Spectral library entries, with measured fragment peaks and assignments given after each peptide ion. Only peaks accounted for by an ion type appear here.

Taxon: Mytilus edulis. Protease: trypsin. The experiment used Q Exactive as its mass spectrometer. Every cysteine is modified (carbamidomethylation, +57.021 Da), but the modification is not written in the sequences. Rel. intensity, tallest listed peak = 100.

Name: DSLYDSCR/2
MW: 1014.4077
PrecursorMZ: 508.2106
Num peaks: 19
86.096 100 L/I immonium
88.039 4 a1
133.042 3 C(cam) immonium
136.075 21 Y immonium
158.092 3 y1-NH3
173.128 6 SL-CO internal
175.070 12 a2
175.118 12 y1
185.055 5 b2-H2O
201.122 3 SL internal
203.066 12 b2
298.139 9 b3-H2O
318.122 5 y2-NH3
335.149 3 y2
422.180 30 y3
537.206 33 y4
683.240 2 y5-NH3
700.269 50 y5
813.347 9 y6
Probability: 0.99

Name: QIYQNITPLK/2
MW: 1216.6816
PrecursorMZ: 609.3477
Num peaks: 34
86.096 44 L/I immonium
101.071 17 a1
129.102 36 y1-H2O
130.086 19 y1-NH3
136.075 100 Y immonium
147.112 43 y1
183.149 14 PL-CO internal
187.143 13 IT-CO internal
197.128 33 IT-H2O internal
211.144 12 PL internal
214.154 58 a2
215.137 9 IT internal
224.138 14 b2-H2O
225.123 3 b2-NH3
242.148 10 b2
260.195 13 y2
292.128 18 YQ internal
339.238 3 y3-H2O
357.248 69 y3
387.198 3 b3-H2O
405.212 4 b3
406.169 11 YQN internal
458.296 27 y4
519.256 3 IYQN internal
571.379 3 y5
600.341 11 p-H2O(2+)
629.299 13 b5-H2O
685.422 21 y6
742.383 8 b6-H2O
743.368 6 b6-NH3
796.455 13 y7-NH3
813.476 10 y7
843.430 10 b7-H2O
976.539 37 y8
Probability: 0.99

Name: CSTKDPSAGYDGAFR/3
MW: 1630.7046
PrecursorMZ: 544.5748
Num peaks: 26
120.080 26 F immonium
133.043 13 a1
136.075 86 Y immonium
158.092 8 y1-NH3
175.118 33 y1
185.091 8 PS internal
216.097 16 SAG internal
220.075 8 a2
230.149 11 TK internal
244.093 16 DGA internal
248.069 8 b2
251.102 10 YD-CO internal
279.097 8 YD internal
305.157 13 y2-NH3
322.187 7 y2
450.244 100 y4
565.271 75 y5
575.214 10 b5-NH3
592.237 21 b5
728.338 20 y6
776.323 7 b7
785.355 64 y7
856.391 28 y8
904.377 11 b9
943.426 9 y9
1040.473 9 y10
Probability: 0.99